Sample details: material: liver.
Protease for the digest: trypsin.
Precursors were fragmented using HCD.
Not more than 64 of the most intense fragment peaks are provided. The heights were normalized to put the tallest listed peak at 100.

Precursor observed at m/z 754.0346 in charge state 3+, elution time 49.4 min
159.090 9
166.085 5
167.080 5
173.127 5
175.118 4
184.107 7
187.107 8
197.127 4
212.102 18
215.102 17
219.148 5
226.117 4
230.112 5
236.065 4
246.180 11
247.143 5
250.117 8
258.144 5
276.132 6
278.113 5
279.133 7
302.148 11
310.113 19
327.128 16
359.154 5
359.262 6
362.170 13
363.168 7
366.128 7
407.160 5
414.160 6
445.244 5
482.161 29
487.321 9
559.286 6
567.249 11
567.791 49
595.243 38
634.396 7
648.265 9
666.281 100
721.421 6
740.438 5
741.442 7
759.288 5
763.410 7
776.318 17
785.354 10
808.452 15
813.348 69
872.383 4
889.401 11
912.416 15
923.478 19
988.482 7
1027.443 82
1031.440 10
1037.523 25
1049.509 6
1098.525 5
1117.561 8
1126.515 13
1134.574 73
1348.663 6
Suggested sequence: (+57.02)-DHGDLAFVDVPNDSSFQIVK, 65%; or DH(+57.02)GDLAFVDVPNDSSFQIVK, 10%
Measured neutral mass: 2259.082 Da
Explained peaks for the leading candidate:
- 246.180: y2 +VK
- 359.262: y3 +I
- 487.321: y4 +Q
- 721.421: y6 +SF
- 808.452: y7 +S
- 923.478: y8 +D
- 1037.523: y9 +N
- 1134.574: y10 +P
- 567.791: y10++
- 1348.663: y12 +DV
- 310.113: b2 +(+57.02)-DH
- 482.161: b4 +GD
- 595.243: b5 +L
- 666.281: b6 +A
- 813.348: b7 +F
- 912.416: b8 +V
- 1027.443: b9 +D
- 1126.515: b10 +V
- 648.265: b6-H2O
- 567.249: a5
- 785.354: a7
- 184.107: internal-PN-CO
- 187.107: internal-VD-CO
- 197.127: internal-VP
- 212.102: internal-PN
- 215.102: internal-VD
- 219.148: internal-FV-CO
- 247.143: internal-FV
- 276.132: internal-FQ
- 327.128: internal-PND
- 362.170: internal-FVD
- 414.160: internal-PNDS